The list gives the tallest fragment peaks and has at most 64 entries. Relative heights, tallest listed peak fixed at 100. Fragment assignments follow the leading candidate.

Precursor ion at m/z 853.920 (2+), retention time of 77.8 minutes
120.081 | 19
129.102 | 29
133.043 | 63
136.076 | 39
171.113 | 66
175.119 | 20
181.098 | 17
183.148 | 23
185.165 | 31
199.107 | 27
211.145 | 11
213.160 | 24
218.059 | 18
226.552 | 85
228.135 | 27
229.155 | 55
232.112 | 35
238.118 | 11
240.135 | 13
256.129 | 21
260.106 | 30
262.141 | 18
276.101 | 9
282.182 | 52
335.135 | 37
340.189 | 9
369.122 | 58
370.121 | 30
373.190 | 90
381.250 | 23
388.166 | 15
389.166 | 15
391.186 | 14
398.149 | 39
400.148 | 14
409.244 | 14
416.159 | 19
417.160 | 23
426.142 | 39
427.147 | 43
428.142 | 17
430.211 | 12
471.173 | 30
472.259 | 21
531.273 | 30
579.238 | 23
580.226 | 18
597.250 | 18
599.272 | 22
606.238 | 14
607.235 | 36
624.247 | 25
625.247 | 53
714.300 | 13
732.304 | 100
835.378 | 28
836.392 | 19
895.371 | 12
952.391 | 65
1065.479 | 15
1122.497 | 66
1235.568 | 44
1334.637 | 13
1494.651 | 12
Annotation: 133.043 -> Imm-C(cam); 136.076 -> Imm-Y; 185.165 -> a(2)+; 213.160 -> b(2)+; 228.135 -> internal GIG; 262.141 -> y(2)+; 373.190 -> b(3)+; 391.186 -> y(3)+; 430.211 -> internal C[Carbamidomethyl]VIG; 471.173 -> internal PDEE; 472.259 -> b(4)+; 599.272 -> internal PDEEK; 714.300 -> y(6)-H2O+; 732.304 -> y(6)+; 895.371 -> y(7)+; 952.391 -> y(8)+; 1065.479 -> y(9)+; 1122.497 -> y(10)+; 1235.568 -> y(11)+; 1334.637 -> y(12)+
Rank 1: VLC[Carbamidomethyl]VIGIGYPDEEKD, probability 0.99
Molecular formula: C75H119N17O26S; Monoisotopic mass: 1705.8233 Da; Bond coverage: 10 of 14; Protein: Nitroreductase (Ferpe_0638, H9UB74); Residues: 141-155; Species: Fervidobacterium pennivorans

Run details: Organism: Fervidobacterium pennivorans DSM 9078. Recorded for this sample: strain: DSM 9078; genome: CP003260. Proteolysis was carried out with trypsin. The measurements were made on Orbitrap Exploris 480.